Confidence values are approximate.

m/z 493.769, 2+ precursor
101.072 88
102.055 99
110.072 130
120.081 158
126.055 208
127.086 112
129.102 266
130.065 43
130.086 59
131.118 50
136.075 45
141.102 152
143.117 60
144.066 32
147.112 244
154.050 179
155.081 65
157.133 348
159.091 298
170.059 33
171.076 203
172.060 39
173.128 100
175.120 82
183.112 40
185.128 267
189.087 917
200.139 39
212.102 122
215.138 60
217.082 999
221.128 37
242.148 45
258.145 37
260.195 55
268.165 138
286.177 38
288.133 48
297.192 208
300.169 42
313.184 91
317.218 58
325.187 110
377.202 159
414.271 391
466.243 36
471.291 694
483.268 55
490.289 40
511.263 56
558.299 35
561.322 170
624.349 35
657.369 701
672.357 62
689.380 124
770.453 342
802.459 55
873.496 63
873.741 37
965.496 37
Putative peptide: SEIWGPGLK [99%]
Mods: none
Calculated monoisotopic mass: 985.5233 Da
Backbone bonds with an ion: 7 of 8
Precursor neutral mass: 985.523 Da
Order taken from the database: S1-E2
Peak assignments:
147.112  y1
260.195  y2
317.218  y3
414.271  y4
471.291  y5
657.369  y6
770.453  y7
217.082  b2
129.102  y1-18
130.086  y1-17
189.087  a2
127.086  internal GP-28
155.081  internal GP
212.102  internal GPG
268.165  internal PGL
300.169  internal IW
325.187  internal GPGL
102.055  immonium E
159.091  immonium W

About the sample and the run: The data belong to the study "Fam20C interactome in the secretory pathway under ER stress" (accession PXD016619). Species: Homo sapiens. Sample details: strain: HepG2; material: cells; genotype: FLAG-tagged Fam20C overexpression; extract: anti-FLAG immunoprecipitation, in-gel digest. The digesting enzyme was trypsin. Which instrument and fragmentation? Q Exactive and HCD.